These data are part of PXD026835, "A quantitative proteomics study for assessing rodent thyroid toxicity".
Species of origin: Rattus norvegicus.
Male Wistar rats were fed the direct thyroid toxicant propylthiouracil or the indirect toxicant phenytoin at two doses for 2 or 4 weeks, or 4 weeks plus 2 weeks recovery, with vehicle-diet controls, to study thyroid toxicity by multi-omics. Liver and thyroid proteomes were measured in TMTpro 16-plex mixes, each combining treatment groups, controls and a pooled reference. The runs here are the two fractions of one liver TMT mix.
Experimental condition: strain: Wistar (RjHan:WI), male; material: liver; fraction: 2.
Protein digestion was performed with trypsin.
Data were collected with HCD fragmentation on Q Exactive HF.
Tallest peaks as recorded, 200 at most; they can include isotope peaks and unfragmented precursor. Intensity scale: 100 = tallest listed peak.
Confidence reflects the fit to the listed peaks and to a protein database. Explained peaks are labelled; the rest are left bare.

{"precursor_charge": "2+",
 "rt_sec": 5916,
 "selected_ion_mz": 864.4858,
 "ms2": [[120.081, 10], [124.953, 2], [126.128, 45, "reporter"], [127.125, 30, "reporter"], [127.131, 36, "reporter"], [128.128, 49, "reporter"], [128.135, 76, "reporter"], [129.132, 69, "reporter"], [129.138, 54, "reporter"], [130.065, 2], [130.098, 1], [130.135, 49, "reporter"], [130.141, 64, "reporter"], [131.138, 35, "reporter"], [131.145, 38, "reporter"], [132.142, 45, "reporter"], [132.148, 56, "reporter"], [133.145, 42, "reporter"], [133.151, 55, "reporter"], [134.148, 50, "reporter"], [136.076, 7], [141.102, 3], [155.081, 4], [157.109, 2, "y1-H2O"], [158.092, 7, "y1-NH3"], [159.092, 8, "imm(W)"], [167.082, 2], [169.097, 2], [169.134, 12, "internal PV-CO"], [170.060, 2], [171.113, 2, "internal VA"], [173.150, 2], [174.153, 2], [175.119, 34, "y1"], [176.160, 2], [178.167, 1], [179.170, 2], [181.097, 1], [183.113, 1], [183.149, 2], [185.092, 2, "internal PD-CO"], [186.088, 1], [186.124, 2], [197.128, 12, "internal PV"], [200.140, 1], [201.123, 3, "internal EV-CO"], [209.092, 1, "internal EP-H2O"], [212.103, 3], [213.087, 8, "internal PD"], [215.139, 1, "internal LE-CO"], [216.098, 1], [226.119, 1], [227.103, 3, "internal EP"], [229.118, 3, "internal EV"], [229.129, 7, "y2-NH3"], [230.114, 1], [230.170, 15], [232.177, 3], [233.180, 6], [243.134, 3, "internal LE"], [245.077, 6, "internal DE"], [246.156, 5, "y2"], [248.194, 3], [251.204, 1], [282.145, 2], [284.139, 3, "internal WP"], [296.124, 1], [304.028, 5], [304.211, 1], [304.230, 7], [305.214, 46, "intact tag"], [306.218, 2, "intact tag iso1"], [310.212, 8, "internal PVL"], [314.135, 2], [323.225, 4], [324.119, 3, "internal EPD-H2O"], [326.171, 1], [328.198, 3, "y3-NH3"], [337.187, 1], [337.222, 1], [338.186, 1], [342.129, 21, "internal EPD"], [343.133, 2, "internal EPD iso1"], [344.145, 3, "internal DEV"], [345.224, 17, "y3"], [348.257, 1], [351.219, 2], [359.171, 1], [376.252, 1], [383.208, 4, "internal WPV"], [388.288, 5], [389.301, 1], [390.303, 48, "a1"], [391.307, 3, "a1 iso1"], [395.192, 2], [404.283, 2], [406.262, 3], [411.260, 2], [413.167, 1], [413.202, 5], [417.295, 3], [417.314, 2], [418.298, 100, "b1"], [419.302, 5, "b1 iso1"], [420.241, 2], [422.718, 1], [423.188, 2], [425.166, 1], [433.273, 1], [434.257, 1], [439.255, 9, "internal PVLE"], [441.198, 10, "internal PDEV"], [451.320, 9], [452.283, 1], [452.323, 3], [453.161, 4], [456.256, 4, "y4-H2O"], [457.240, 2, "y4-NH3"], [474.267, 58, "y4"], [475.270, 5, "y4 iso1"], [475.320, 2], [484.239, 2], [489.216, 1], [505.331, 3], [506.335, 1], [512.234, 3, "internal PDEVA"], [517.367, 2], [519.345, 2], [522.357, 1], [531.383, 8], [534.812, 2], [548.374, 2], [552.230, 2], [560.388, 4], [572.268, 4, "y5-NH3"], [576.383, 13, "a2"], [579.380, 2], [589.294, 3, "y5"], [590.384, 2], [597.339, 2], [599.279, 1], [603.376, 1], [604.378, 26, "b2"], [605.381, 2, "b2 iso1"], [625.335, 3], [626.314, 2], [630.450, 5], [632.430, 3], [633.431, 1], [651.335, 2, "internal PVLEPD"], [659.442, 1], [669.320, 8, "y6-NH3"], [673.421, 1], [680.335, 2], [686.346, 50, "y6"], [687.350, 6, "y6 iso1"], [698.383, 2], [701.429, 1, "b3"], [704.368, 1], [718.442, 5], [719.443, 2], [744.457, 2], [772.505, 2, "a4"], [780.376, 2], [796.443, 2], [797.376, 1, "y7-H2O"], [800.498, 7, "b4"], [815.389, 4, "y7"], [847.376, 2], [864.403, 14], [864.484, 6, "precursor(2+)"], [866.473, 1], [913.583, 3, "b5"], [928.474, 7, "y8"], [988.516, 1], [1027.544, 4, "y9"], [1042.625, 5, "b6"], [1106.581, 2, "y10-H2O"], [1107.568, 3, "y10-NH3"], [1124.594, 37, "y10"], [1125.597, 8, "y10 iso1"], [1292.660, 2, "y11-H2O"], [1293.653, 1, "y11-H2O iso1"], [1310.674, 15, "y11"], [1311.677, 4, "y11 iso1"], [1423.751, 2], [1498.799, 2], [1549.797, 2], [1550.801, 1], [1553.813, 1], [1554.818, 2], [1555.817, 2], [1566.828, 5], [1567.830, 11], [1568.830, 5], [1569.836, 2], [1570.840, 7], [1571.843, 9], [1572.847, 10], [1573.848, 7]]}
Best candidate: (+304.21)-LWPVLEPDEVAR [0.99]
Formula: C74[13C]7H127N17[15N]2O22
Calculated monoisotopic mass: 1726.9579 Da
Error: -0.5 ppm
Intensity explained: 82%
Backbone bonds with an ion: 11 of 11
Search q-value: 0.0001
Taxon: Rattus norvegicus
Residues whose order the peaks leave open: none